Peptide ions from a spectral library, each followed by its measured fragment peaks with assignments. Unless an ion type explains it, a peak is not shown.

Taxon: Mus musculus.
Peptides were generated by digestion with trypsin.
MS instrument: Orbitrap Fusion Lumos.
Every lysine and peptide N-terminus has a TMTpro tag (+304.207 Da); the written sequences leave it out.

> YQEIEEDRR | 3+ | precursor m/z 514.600
#1 112.087 83 imm R-NH3
#2 158.092 47 y_1-NH3
#3 175.119 532 y_1
#4 258.108 51 internal QE
#5 305.214 130 cleaved tag
#6 313.209 95 y_2-H2O
#7 331.220 1000 y_2
#8 440.282 60 a_1
#9 446.246 173 y_3
#10 468.277 359 b_1
#11 530.219 42 internal EEDR
#12 557.279 43 y_4-H2O
#13 558.263 101 y_4-NH3
#14 575.289 153 y_4
#15 596.336 344 b_2
#16 687.305 245 y_5-NH3
#17 697.382 84 a_3
#18 704.331 73 y_5
#19 725.378 447 b_3
#20 799.403 38 y_6-H2O
#21 800.389 119 y_6-NH3
#22 817.415 248 y_6
#23 838.461 63 b_4
#24 928.443 33 y_7-H2O
#25 929.430 93 y_7-NH3
#26 967.503 56 b_5
#27 1057.485 113 y_8-NH3
#28 1074.515 64 y_8
#29 1211.566 124 b_7
Probability correct: 99%

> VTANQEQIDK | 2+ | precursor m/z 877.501
#1 243.108 56 internal NQ
#2 258.108 48 internal QE
#3 305.214 625 cleaved tag
#4 376.287 483 a_1
#5 404.282 1000 b_1
#6 415.193 44 internal TANQ
#7 451.319 990 y_1
#8 500.208 45 internal NQEQ
#9 505.330 442 b_2
#10 548.373 66 a_3
#11 558.358 60 b_3-H2O
#12 566.346 517 y_2
#13 576.366 289 b_3
#14 662.415 65 a_4
#15 679.430 271 y_3
#16 690.409 339 b_4
#17 789.475 52 y_4-H2O
#18 790.468 180 y_4-NH3
#19 807.488 275 y_4
#20 818.467 288 b_5
#21 918.519 43 y_5-H2O
#22 919.514 90 a_6
#23 930.482 53 b_6-NH3
#24 936.530 167 y_5
#25 947.510 392 b_6
#26 1047.568 142 y_6-NH3
#27 1058.540 79 b_7-NH3
#28 1064.586 86 y_6
#29 1075.568 409 b_7
#30 1171.629 46 b_8-NH3
#31 1178.630 168 y_7
#32 1188.650 165 b_8
#33 1249.668 104 y_8
#34 1286.655 71 b_9-NH3
#35 1303.677 300 b_9
#36 1350.715 263 y_9
Probability correct: 99%

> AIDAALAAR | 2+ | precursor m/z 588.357
#1 112.087 22 imm R-NH3
#2 157.108 13 y_1-H2O
#3 158.092 79 y_1-NH3
#4 175.119 373 y_1
#5 185.128 21 internal AL
#6 229.129 87 y_2-NH3
#7 246.156 42 y_2
#8 256.166 38 internal AAL
#9 258.108 22 internal DAA
#10 300.167 82 y_3-NH3
#11 305.214 104 cleaved tag
#12 317.193 48 y_3
#13 327.203 21 internal AALA
#14 348.257 64 a_1
#15 371.193 42 internal IDAA
#16 376.251 210 b_1
#17 413.251 28 y_4-NH3
#18 489.336 107 b_2
#19 501.315 41 y_5
#20 572.352 1000 y_6
#21 604.363 329 b_3
#22 670.352 25 y_7-NH3
#23 675.400 233 b_4
#24 687.378 90 y_7
#25 718.442 21 a_5
#26 746.436 531 b_5
#27 800.456 112 y_8
#28 859.521 140 b_6
#29 930.557 122 b_7
Probability correct: 99%

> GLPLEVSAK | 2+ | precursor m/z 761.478
#1 211.143 44 internal LP
#2 305.213 187 cleaved tag
#3 334.240 39 a_1
#4 340.185 98 internal PLE
#5 362.235 500 b_1
#6 439.254 88 internal PLEV
#7 447.324 394 a_2
#8 451.318 482 y_1
#9 475.318 1000 b_2
#10 522.356 225 y_2
#11 572.370 89 b_3
#12 597.324 29 internal PLEVSA
#13 657.461 55 a_4
#14 685.454 179 b_4
#15 708.455 301 y_4
#16 786.501 57 a_5
#17 814.497 432 b_5
#18 819.483 60 y_5-H2O
#19 837.497 186 y_5
#20 913.566 265 b_6
#21 950.582 74 y_6
#22 982.586 32 b_7-H2O
#23 1000.597 172 b_7
#24 1029.619 41 y_7-H2O
#25 1047.632 762 y_7
#26 1053.620 52 b_8-H2O
#27 1071.634 125 b_8
#28 1160.717 60 y_8
Probability correct: 99%

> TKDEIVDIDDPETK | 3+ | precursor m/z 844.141
#1 305.214 447 cleaved tag
#2 406.262 124 b_1
#3 451.319 909 y_1
#4 552.368 342 y_2
#5 681.410 81 y_3
#6 753.444 101 b_8-NH3++
#7 778.462 1000 y_4
#8 893.491 113 y_5
#9 953.590 198 b_3
#10 1008.515 99 y_6
#11 1082.633 294 b_4
#12 1195.719 128 b_5
#13 1294.784 97 b_6
#14 1409.813 368 b_7
#15 1752.951 148 b_10
Probability correct: 99%